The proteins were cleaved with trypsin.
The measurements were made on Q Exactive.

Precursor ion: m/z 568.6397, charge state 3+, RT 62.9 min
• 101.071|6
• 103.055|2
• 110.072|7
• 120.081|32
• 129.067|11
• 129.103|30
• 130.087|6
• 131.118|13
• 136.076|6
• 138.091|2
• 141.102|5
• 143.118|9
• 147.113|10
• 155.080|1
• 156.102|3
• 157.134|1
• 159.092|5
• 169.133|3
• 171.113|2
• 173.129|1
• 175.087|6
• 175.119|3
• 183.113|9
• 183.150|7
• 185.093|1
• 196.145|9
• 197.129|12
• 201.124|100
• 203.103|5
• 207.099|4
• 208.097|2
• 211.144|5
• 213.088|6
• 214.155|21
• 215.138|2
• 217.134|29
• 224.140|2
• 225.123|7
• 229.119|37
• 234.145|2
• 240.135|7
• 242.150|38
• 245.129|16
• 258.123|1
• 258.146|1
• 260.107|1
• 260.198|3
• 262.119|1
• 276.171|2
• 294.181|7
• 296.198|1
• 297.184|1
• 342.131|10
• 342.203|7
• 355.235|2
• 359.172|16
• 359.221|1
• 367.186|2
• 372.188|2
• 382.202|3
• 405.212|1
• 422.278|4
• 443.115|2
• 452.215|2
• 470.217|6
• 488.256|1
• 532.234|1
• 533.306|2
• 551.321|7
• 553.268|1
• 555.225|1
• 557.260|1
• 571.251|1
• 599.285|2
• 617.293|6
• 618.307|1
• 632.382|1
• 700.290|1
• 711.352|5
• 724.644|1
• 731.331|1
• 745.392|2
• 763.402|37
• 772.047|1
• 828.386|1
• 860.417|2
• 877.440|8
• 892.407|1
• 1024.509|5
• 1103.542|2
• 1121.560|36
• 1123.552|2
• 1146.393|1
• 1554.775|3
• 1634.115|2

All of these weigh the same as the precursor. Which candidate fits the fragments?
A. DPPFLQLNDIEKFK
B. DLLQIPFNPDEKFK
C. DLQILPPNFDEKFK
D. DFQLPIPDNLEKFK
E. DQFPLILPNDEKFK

Answer: B
Matched ions (b and y): 5 for A, 11 for B, 7 for C, 4 for D and 5 for E.

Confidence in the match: high
Fragment annotation: 101.071 = imm. Q, 120.081 = imm. F, 129.103 = y1-H2O, 130.087 = y1-NH3, 147.113 = y1, 183.150 = internal IP-CO, 185.093 = internal PD-CO, 201.124 = a2, 211.144 = internal IP, 213.088 = internal PD, 214.155 = internal LQ-CO, 217.134 = internal PF-CO, 229.119 = b2, 240.135 = internal EK-H2O, 242.150 = internal LQ, 245.129 = internal PF, 258.146 = internal EK, 262.119 = internal FN, 276.171 = y2-H2O, 294.181 = y2, 342.131 = internal PDE, 342.203 = b3, 355.235 = internal LLQ, 359.172 = internal PFN, 382.202 = y6++, 405.212 = internal EKF, 422.278 = y3, 533.306 = y4-H2O, 551.321 = y4, 571.251 = internal PFNPD, 617.293 = internal PDEKF, 700.290 = internal PFNPDE, 745.392 = y6-H2O, 763.402 = y6, 860.417 = y7-NH3, 877.440 = y7, 1024.509 = y8, 1103.542 = y9-H2O, 1121.560 = y9